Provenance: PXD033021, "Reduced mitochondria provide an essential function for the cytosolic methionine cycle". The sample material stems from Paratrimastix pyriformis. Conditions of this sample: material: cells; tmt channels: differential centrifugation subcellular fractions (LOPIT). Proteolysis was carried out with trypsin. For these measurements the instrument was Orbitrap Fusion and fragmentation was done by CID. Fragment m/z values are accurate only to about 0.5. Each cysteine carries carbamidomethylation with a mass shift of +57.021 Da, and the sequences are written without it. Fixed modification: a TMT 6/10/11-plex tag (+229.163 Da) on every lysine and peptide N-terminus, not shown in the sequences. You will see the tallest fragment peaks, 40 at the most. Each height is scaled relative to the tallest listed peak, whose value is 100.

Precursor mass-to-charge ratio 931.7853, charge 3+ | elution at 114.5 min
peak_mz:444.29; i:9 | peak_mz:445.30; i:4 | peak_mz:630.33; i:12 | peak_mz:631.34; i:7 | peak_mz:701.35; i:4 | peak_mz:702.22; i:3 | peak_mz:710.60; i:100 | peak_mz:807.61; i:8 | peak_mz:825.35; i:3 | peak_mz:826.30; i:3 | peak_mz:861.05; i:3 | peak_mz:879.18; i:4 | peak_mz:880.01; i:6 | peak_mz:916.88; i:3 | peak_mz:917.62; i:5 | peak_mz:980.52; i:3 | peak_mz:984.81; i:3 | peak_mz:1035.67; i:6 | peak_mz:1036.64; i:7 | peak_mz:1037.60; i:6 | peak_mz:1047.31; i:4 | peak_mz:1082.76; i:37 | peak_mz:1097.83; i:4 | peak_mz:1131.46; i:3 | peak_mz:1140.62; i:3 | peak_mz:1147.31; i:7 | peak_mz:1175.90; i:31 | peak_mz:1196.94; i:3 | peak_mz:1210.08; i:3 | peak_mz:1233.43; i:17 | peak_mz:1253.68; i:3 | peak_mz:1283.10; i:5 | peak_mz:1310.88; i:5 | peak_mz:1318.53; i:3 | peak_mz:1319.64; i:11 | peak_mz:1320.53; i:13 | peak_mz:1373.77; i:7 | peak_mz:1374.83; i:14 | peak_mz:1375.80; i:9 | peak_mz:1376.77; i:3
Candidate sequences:
  QTAGGQGLDEEGQLAEWDDGMK: 0.60
Peak annotations:
peak_mz:444.29; i:9; ann:unknown | peak_mz:445.30; i:4; ann:unknown | peak_mz:630.33; i:12; ann:unknown | peak_mz:631.34; i:7; ann:unknown | peak_mz:701.35; i:4; ann:unknown | peak_mz:702.22; i:3; ann:unknown | peak_mz:710.60; i:100; ann:unknown | peak_mz:807.61; i:8; ann:b14(2+) | peak_mz:825.35; i:3; ann:unknown | peak_mz:826.30; i:3; ann:unknown | peak_mz:861.05; i:3; ann:unknown | peak_mz:879.18; i:4; ann:unknown | peak_mz:880.01; i:6; ann:unknown | peak_mz:916.88; i:3; ann:unknown | peak_mz:917.62; i:5; ann:unknown | peak_mz:980.52; i:3; ann:y6 | peak_mz:984.81; i:3; ann:unknown | peak_mz:1035.67; i:6; ann:unknown | peak_mz:1036.64; i:7; ann:unknown | peak_mz:1037.60; i:6; ann:unknown | peak_mz:1047.31; i:4; ann:unknown | peak_mz:1082.76; i:37; ann:unknown | peak_mz:1097.83; i:4; ann:unknown | peak_mz:1131.46; i:3; ann:unknown | peak_mz:1140.62; i:3; ann:unknown | peak_mz:1147.31; i:7; ann:unknown | peak_mz:1175.90; i:31; ann:unknown | peak_mz:1196.94; i:3; ann:unknown | peak_mz:1210.08; i:3; ann:unknown | peak_mz:1233.43; i:17; ann:unknown | peak_mz:1253.68; i:3; ann:unknown | peak_mz:1283.10; i:5; ann:unknown | peak_mz:1310.88; i:5; ann:unknown | peak_mz:1318.53; i:3; ann:unknown | peak_mz:1319.64; i:11; ann:unknown | peak_mz:1320.53; i:13; ann:unknown | peak_mz:1373.77; i:7; ann:unknown | peak_mz:1374.83; i:14; ann:unknown | peak_mz:1375.80; i:9; ann:unknown | peak_mz:1376.77; i:3; ann:unknown